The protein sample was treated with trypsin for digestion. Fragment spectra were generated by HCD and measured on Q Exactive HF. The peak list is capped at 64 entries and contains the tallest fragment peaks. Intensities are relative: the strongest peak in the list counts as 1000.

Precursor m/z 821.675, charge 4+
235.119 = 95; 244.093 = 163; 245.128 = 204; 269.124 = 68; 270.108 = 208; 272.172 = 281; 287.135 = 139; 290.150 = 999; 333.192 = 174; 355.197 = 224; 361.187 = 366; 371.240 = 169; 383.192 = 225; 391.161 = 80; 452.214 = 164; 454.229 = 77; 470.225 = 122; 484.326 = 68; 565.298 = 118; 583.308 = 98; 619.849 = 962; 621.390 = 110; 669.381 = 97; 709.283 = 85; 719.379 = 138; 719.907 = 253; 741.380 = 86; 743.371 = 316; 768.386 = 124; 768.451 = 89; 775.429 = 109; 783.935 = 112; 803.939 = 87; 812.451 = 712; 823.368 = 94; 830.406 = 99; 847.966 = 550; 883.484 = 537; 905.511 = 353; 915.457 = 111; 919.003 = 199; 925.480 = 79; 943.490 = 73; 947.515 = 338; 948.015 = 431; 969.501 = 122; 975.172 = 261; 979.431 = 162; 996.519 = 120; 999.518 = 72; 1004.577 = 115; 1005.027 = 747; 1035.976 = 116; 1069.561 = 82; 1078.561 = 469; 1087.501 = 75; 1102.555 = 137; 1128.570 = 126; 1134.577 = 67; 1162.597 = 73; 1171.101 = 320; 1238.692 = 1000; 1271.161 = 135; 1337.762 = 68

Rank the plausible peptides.
AAFAPDGISIGQFN(deam)GAAAGQTVPHVHFHIVPR 0.98

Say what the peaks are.
235.119 is internal PH; 244.093 is internal N(deam)GA; 269.124 is internal GQT-H2O; 270.108 is internal PDG; 272.172 is y2; 287.135 is internal GQT; 290.150 is b3; 333.192 is a4; 361.187 is b4; 371.240 is y3; 383.192 is internal PDGI; 391.161 is internal QFN(deam); 470.225 is internal PDGIS; 484.326 is y4; 583.308 is internal PDGISI; 619.849 is y10 2+; 621.390 is y5; 669.381 is y11 2+; 719.379 is y20 3+; 719.907 is y12 2+; 743.371 is b8; 768.451 is y6; 775.429 is y13-NH3 2+; 783.935 is y13 2+; 803.939 is y14-NH3 2+; 812.451 is y14 2+; 830.406 is b9; 847.966 is y15 2+; 883.484 is y16 2+; 905.511 is y7; 919.003 is y17 2+; 925.480 is b10-H2O; 943.490 is b10; 947.515 is y18 2+; 948.015 is y18 2+ iso1; 975.172 is y28 3+; 996.519 is y19-NH3 2+; 1004.577 is y8; 1005.027 is y19 2+; 1069.561 is y20-H2O 2+; 1078.561 is y20 2+; 1128.570 is b12; 1162.597 is y22-NH3 2+; 1171.101 is y22 2+; 1238.692 is y10; 1271.161 is y24 2+; 1337.762 is y11